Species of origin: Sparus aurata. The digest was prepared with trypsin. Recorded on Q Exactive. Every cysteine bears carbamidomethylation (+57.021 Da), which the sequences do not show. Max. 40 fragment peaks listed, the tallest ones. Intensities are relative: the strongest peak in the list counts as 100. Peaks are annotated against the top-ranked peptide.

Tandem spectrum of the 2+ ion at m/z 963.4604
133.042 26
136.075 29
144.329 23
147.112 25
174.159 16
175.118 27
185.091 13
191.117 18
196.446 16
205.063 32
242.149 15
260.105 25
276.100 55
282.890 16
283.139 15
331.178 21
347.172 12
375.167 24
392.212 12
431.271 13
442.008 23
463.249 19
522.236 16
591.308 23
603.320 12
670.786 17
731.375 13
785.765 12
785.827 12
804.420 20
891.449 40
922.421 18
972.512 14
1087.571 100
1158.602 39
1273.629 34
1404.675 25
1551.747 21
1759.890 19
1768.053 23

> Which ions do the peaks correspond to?
m/z 147.112: y1
m/z 392.212: y4
m/z 463.249: y5
m/z 591.308: y7
m/z 804.420: y10
m/z 891.449: y11
m/z 1087.571: y13
m/z 1158.602: y14
m/z 1273.629: y15
m/z 1404.675: y16
m/z 1551.747: y17
m/z 205.063: b2
m/z 276.100: b3
m/z 375.167: b4
m/z 522.236: b5
m/z 972.512: y12-H2O
m/z 347.172: a4

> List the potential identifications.
* M(ox)GAVFMDAPVSGGVGAASSAK	99%

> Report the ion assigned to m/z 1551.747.
m/z 1551.747 is due to y17, that is, the last 17 residues (FMDAPVSGGVGAASSAK), charge 1+.

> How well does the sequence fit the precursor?
m/z (calc) = 963.4584; error = +2.1 ppm.

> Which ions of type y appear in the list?
y1, y4, y5, y7, y10, y11, y13, y14, y15, y16 and y17.

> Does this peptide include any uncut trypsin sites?
Missed sites: 0.